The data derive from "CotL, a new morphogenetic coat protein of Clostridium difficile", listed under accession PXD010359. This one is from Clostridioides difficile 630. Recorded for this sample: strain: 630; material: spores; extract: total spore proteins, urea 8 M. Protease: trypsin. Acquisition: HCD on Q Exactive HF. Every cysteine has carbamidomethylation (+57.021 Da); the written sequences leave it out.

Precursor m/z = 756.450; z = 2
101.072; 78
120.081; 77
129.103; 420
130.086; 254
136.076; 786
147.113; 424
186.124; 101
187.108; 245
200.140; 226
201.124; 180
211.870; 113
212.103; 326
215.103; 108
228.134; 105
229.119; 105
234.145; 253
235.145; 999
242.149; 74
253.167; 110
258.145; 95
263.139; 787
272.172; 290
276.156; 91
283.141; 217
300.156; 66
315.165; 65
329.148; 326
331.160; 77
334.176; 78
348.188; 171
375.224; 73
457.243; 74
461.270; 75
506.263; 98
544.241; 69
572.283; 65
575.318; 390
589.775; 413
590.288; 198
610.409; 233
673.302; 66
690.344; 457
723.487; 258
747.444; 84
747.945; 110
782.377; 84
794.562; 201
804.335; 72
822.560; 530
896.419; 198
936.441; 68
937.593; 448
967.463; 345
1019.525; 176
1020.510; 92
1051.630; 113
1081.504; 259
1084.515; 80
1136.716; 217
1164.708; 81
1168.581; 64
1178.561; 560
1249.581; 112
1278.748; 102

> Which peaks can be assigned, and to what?
147.113 [y1 +K]; 234.145 [y2 +S]; 348.188 [y3 +N]; 461.270 [y4 +L]; 575.318 [y6 +GG]; 690.344 [y7 +N[+0.9840]]; 610.409 [b5]; 723.487 [b6 +L]; 822.560 [b7 +V]; 937.593 [b8 +N[+0.9840]]; 1051.630 [b10 +GG]; 1164.708 [b11 +L]; 1278.748 [b12 +N]; 129.103 [y1-H2O]; 130.086 [y1-NH3]; 331.160 [y3-NH3]; 673.302 [y7-NH3]; 253.167 [b2-NH3]; 794.562 [a7]; 1136.716 [a11]; 747.444 [precursor-H2O++]; 747.945 [precursor-NH3++]; 228.134 [internal GGL]; 315.165 [internal LNS]; 329.148 [internal VN[+0.9840]GG]

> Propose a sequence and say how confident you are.
IRNIILVN[+0.9840]GGLNSK, probability 0.99

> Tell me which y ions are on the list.
y1, y2, y3, y4, y6 and y7.

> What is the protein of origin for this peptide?
Aldehyde-alcohol dehydrogenase (adhE1, Q184F6), residues 285 to 298.

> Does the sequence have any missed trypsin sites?
missed=1; after R2.

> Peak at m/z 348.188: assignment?
The identity of the m/z 348.188 peak is y3: the last 3 residues (NSK), charge 1+.